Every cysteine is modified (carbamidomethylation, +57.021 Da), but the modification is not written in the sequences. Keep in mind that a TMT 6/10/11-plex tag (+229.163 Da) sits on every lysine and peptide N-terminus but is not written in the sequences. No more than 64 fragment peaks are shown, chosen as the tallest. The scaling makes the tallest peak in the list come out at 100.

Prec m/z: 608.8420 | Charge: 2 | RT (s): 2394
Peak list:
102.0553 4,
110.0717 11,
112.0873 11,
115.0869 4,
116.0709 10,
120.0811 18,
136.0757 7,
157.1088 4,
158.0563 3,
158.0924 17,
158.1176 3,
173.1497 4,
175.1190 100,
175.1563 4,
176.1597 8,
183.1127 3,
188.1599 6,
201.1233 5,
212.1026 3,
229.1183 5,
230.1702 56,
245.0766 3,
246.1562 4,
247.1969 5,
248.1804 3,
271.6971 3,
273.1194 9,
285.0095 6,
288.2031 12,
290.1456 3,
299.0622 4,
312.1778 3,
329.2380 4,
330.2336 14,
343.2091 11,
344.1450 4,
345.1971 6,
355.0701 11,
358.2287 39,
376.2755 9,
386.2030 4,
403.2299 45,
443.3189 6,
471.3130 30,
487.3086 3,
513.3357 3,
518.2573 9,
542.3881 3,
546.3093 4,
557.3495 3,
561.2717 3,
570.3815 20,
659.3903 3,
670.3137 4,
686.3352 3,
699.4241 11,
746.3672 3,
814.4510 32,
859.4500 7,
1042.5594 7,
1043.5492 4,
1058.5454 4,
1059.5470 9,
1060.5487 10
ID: QLVEDLDR
Conf.: 99%
Modified residues: only the fixed ones; Monoisotopic mass: 1215.6662 Da; Mass error: +2.7 ppm; Matched intensity: 68%; Bonds covered: 7 of 7
Fragment assignments: imm. E = 102.0553, imm. R-NH3 = 112.0873, y1-H2O = 157.1088, y1-NH3 = 158.0924, y1 = 175.1190, internal VE-CO = 201.1233, internal VE = 229.1183, cleaved tag = 230.1702, internal ED = 245.0766, y2-NH3 = 273.1194, y2 = 290.1456, a1 = 330.2336, internal VED = 344.1450, b1 = 358.2287, y3-NH3 = 386.2030, y3 = 403.2299, a2 = 443.3189, b2 = 471.3130, y4 = 518.2573, a3 = 542.3881, b3 = 570.3815, b4 = 699.4241, y6 = 746.3672, b5 = 814.4510, y7 = 859.4500, b7 = 1042.5594

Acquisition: The sample originates from Mus musculus. The sample: strain: C57BL/6 background; material: tibialis anterior muscle; health: mixed: healthy and Duchenne muscular dystrophy models; time: 16 weeks of age; multiplexed genotypes: wild type, mdx, mdx52 (3 mice each); fraction: IEF fraction 20. Digested with trypsin. These are HCD spectra acquired on Q Exactive.